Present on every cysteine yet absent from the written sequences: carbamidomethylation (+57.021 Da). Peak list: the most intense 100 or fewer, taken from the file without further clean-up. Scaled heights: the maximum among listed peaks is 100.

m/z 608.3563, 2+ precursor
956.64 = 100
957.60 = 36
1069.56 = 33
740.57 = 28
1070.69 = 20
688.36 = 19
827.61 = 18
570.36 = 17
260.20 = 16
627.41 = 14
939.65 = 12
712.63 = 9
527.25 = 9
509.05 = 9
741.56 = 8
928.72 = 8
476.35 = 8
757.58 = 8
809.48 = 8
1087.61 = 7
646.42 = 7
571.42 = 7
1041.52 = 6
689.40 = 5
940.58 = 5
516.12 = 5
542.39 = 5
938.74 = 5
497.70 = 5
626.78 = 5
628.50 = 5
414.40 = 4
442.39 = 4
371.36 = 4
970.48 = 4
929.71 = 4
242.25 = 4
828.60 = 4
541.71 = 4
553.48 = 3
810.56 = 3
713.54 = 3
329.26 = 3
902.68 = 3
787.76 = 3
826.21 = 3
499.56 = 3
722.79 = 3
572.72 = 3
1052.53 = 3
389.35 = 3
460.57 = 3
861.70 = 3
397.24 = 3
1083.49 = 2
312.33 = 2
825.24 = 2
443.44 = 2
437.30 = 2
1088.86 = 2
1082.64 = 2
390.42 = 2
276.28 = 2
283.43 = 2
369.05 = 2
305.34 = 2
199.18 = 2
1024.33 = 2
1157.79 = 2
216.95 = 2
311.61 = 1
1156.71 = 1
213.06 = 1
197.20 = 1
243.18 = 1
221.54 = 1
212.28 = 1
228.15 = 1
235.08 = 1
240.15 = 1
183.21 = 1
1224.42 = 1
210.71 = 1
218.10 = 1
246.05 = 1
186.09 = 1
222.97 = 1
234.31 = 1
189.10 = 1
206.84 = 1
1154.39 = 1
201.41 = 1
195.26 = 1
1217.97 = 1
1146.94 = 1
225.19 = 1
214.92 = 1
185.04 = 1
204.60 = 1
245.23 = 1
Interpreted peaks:
260.20 → y2 +LK
389.35 → y3 +E
476.35 → y4 +S
646.42 → y6 +GL
329.26 → b3 +RAT
442.39 → b4 +L
570.36 → b5 +Q
627.41 → b6 +G
740.57 → b7 +L
827.61 → b8 +S
956.64 → b9 +E
1069.56 → b10 +L
242.25 → y2-18
371.36 → y3-18
312.33 → b3-17
553.48 → b5-17
809.48 → b8-18
939.65 → b9-17
1052.53 → b10-17
542.39 → a5
712.63 → a7
928.72 → a9
741.56 → b7 13C
828.60 → b8 13C
940.58 → b9-17 13C
957.60 → b9 13C
1070.69 → b10 13C
Assignment: RATLQGLSELK, probability 99%
Theoretical neutral mass: 1214.6983 Da; Error: -0.2 ppm; Intensity explained: 67%; Bond coverage: 8 of 10; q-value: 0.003; Residues whose order the peaks leave open: R1-T3

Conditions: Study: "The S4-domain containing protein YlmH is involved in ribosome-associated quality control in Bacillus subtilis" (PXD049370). Sample origin: Bacillus subtilis subsp. subtilis str. 168. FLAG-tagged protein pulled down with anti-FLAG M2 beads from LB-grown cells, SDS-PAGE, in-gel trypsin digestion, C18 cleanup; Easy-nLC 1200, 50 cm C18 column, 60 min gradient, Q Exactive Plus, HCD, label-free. The sample: strain: 168; material: cells; medium: LB; extract: anti-FLAG affinity pull-down, in-gel tryptic digest. Digest: trypsin. Instrument for these spectra: Q Exactive Plus. The fragment scans are low resolution (about ±0.5 m/z).